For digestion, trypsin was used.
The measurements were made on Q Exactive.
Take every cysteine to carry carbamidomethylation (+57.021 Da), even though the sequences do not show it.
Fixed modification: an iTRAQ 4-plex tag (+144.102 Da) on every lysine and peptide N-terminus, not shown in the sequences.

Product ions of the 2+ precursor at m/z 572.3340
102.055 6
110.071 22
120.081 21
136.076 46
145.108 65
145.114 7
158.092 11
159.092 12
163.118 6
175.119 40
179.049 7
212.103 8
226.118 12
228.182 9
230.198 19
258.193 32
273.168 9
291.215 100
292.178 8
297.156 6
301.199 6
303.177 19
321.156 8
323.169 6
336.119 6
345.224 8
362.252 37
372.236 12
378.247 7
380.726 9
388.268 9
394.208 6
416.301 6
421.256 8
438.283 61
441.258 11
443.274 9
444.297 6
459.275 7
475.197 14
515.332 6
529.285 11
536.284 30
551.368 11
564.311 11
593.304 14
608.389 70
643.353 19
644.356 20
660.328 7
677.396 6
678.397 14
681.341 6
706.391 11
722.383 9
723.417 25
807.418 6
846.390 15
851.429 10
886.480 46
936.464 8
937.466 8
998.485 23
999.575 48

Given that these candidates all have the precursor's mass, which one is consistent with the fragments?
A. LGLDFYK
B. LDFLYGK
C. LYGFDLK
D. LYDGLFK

Answer: D

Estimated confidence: high, 99%
Ion assignments: 120.081: Imm-F, 136.076: Imm-Y, 145.108: whole tag, 230.198: a1, 258.193: b1, 291.215: y1, 336.119: internal-YDG, 421.256: b2, 438.283: y2, 536.284: b3, 551.368: y3, 593.304: b4, 608.389: y4, 678.397: a5, 706.391: b5, 723.417: y5, 886.480: y6